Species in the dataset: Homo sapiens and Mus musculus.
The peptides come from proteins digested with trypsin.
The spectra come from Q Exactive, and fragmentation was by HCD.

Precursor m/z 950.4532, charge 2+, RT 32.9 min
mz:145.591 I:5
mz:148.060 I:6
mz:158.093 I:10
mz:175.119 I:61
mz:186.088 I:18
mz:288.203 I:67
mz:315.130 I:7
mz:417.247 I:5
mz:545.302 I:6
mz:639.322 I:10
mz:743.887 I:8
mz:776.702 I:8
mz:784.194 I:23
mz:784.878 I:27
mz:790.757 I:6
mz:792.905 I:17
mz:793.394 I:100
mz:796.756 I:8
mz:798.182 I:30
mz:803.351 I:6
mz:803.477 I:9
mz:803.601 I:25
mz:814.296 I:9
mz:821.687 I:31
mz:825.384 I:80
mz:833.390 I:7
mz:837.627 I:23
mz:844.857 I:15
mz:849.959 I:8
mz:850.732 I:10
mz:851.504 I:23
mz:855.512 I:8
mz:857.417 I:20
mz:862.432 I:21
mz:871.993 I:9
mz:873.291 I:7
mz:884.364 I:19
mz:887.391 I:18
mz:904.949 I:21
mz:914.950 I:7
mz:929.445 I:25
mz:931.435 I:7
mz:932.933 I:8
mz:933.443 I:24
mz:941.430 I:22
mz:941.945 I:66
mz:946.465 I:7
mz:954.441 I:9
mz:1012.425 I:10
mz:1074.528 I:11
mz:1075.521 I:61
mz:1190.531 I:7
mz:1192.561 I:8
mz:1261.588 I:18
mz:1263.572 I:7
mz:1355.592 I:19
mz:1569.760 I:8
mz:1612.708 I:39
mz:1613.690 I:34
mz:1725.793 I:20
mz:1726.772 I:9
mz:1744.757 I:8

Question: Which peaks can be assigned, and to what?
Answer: y1 +R 175.119 | y2 +L 288.203 | y3 +E 417.247 | y4 +Q 545.302 | y6 +C(+57.02)Q 833.390 | y7 +L 946.465 | y8 +Q(+0.98) 1075.521 | y10 +AD 1261.588 | y13^2 +PAR 793.394 | b2 +GQ 186.088 | b3 +E 315.130 | b6 +PAR 639.322 | b8 +AD 825.384 | b9 +Q(+0.98) 954.441 | b12 +LC(+57.02)Q 1355.592 | b14 +QE 1612.708 | b15 +L 1725.793 | y7-NH3 929.445 | y13-NH3^2 784.878 | a2 158.093 | p-NH3^2 941.945

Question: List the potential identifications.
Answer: GQEPARADQ(+0.98)LC(+57.02)QQELR
Match confidence: 0.98
Next best: nothing close

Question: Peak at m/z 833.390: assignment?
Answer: m/z 833.390 represents y6, namely the last 6 residues (CQQELR), charge 1+.

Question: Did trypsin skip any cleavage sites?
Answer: 1, after R6.